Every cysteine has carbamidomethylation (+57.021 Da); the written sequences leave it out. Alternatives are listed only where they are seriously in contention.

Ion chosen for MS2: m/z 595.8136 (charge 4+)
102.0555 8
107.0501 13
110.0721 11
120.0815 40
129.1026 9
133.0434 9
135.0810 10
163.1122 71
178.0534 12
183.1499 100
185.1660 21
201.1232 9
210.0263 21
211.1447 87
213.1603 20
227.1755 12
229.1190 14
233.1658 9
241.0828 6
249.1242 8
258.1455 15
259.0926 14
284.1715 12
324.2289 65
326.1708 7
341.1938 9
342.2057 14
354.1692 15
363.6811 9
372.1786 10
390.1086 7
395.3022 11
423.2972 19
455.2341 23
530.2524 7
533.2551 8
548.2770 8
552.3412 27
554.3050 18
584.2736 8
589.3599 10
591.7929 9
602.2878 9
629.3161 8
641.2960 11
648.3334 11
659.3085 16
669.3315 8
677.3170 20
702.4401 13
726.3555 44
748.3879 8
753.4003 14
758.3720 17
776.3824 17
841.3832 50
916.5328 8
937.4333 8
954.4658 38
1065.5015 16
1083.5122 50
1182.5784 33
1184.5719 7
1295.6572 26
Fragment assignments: 102.06 is a1, 110.07 is imm. H, 120.08 is imm. F, 129.10 is y1-H2O, 183.15 is PI-CO internal, 185.17 is LV-CO internal, 201.12 is VE-CO internal, 211.14 is PI internal, 213.16 is LV internal, 227.18 is IL internal, 229.12 is VE internal, 241.08 is b2-H2O, 249.12 is FT internal, 258.15 is TGV internal, 259.09 is b2, 284.17 is y2, 324.23 is PIL internal, 341.19 is y3, 342.21 is LVE internal, 354.17 is b3-H2O, 363.68 is y7 2+, 372.18 is b3, 423.30 is VPIL internal, 455.23 is y4, 533.26 is y10-H2O 2+, 552.34 is PILVE internal, 554.31 is y5, 591.79 is y11 2+, 602.29 is b5-H2O, 648.33 is y12 2+, 659.31 is b6-H2O, 669.33 is y6, 677.32 is b6, 726.36 is y7, 748.39 is a7, 753.40 is y14 2+, 758.37 is b7-H2O, 776.38 is b7, 841.38 is y8, 937.43 is y9-NH3, 954.47 is y9, 1065.50 is y10-H2O, 1083.51 is y10, 1182.58 is y11, 1295.66 is y12
Proposed peptides:
1) EELFTGVVPILVELDGDVNGHK	confident
Mods: none | Molecular formula: C107H170N26O35 | Matched intensity: 80% | Bonds covered: 16 of 21 | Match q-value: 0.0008 | Source protein: Green fluorescent protein (GFP, P42212) | Protein's organism: Aequorea victoria | Residues the ladder does not order: F4-G6, P9-I10, H21-K22

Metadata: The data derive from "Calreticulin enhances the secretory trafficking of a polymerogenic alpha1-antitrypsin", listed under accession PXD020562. Sample source (organism): Homo sapiens. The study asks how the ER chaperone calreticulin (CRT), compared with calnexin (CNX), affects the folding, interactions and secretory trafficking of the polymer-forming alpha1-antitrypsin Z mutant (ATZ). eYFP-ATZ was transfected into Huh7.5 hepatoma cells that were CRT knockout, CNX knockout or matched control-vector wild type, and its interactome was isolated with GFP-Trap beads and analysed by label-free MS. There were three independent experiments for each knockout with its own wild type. Sample conditions: strain: Huh7.5; material: hepatoma cells; treatment: transfected with eYFP-ATZ; extract: GFP-Trap pull-down of eYFP-ATZ. enzyme=trypsin. The experiment used HCD for fragmentation.